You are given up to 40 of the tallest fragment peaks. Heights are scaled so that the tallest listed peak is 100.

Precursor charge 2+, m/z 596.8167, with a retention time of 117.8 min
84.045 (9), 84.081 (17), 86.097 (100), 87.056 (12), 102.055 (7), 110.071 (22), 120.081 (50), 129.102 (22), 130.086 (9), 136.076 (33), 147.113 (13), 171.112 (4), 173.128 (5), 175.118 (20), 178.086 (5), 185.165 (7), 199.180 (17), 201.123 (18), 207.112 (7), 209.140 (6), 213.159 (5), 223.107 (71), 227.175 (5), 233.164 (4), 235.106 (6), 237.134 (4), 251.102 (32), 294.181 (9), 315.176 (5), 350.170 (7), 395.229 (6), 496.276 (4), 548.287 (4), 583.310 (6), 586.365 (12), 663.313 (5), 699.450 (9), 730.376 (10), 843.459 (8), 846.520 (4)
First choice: SYVLFSTTFK (very high)
Formula: C58H85N11O16
Mass error: +1.1 ppm
Share of listed intensity explained: 70%
Backbone bonds with an ion: 8 of 9
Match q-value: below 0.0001
Protein: C2 NT-type domain-containing protein (G4VLA4)
Protein's organism: Schistosoma mansoni
Stretches of unproven order: S1-Y2
Peak labels: imm. K-NH3 at 84.081, imm. L/I at 86.097, imm. F at 120.081, y1-H2O at 129.102, y1-NH3 at 130.086, imm. Y at 136.076, y1 at 147.113, int. VL-CO at 185.165, int. FS-CO at 207.112, int. VL at 213.159, a2 at 223.107, int. FS at 235.106, b2 at 251.102, y2 at 294.181, b3 at 350.170, y3 at 395.229, y4 at 496.276, y5 at 583.310, y6 at 730.376, y7 at 843.459

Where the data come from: Taxonomy: Schistosoma mansoni. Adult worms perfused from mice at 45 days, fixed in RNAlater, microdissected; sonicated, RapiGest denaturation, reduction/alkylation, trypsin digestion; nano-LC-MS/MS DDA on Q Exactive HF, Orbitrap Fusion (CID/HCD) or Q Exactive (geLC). Conditions of this sample: material: male posterior third (back end); time: adult, 45 days after mouse infection; sex: male. Proteolytic enzyme: trypsin.